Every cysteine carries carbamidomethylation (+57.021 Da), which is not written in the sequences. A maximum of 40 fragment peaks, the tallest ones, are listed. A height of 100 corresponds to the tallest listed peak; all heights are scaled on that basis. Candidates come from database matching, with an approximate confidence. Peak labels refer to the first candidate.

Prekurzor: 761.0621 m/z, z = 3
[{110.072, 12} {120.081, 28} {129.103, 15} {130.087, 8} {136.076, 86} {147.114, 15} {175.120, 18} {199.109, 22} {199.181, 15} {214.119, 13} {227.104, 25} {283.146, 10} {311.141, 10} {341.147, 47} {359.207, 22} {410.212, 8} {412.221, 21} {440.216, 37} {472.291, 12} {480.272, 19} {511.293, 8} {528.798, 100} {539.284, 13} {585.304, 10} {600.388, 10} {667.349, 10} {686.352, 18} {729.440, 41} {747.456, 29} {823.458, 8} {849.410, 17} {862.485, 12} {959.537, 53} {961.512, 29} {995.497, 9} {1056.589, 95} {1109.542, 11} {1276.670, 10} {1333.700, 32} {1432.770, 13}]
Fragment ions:
- imm(F), 120.081
- imm(Y), 136.076
- y1, 175.120
- a2, 199.109
- internal-NV, 214.119
- b2, 227.104
- internal-FY-CO, 283.146
- internal-FY, 311.141
- b3, 341.147
- y3, 359.207
- internal-VFY, 410.212
- a4, 412.221
- b4, 440.216
- y4, 472.291
- y8++, 480.272
- a5, 511.293
- y9++, 528.798
- b5, 539.284
- internal-PPDFK, 585.304
- y5, 600.388
- y12++, 667.349
- b6, 686.352
- y6-H2O, 729.440
- y6, 747.456
- b7, 849.410
- y7, 862.485
- y8, 959.537
- y9, 1056.589
- y11, 1276.670
- y12, 1333.700
- y13, 1432.770
Candidate peptides:
- PENVVFYVGGYPPDFKLPSR - confident, 99%
Modifications: none; Monoisotopic mass: 2280.1579 Da; Share of listed intensity explained: 87%; From protein: Laminin subunit alpha-3 (LAMA3, Q16787); Position in protein: 2533-2552; Protein's organism: Homo sapiens; Peptide ends: one end was not made by the enzyme

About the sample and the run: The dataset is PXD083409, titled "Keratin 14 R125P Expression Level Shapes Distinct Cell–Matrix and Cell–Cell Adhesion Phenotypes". Sample species: Homo sapiens. Digestion enzyme: trypsin. The measurements were made on Q Exactive HF.